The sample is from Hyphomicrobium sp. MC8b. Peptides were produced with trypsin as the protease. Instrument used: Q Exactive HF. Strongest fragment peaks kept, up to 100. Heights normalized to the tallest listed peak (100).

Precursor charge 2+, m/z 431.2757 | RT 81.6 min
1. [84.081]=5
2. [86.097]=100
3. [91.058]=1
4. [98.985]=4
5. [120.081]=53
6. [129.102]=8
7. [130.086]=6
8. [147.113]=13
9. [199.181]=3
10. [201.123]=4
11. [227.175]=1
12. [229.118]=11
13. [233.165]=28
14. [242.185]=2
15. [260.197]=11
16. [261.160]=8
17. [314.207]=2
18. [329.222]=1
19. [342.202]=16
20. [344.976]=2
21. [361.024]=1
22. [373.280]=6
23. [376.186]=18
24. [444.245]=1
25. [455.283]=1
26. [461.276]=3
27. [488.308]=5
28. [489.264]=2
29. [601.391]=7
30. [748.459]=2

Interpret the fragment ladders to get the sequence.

For precursor m/z 431.2757 and charge 2+: neutral mass 860.537 Da.

y ions: C-terminus first, starting mass water plus a proton (19.018):
y1 147.113: +128.095 = K
y2 260.197: +113.084 = L/I
y3 373.280: +113.083 = L/I
y4 488.308: +115.028 = D
y5 601.391: +113.083 = L/I
y6 748.459: +147.068 = F
Going from the last y ion to the whole peptide (MH+): 113.09 = L/I

Answer: the peptide is LFLDLLK, with calculated mass 860.537 Da. The mass differences alone cannot distinguish L from I.

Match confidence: 99%
Assignments: 84.081 K-NH3 immonium; 86.097 L/I immonium; 120.081 F immonium; 129.102 y1-H2O; 130.086 y1-NH3; 147.113 y1; 199.181 int LL-CO; 201.123 int LD-CO; 227.175 int LL; 229.118 int LD; 233.165 a2; 242.185 y2-H2O; 260.197 y2; 261.160 b2; 342.202 int LDL; 373.280 y3; 376.186 int FLD; 455.283 int LDLL; 488.308 y4; 601.391 y5; 748.459 y6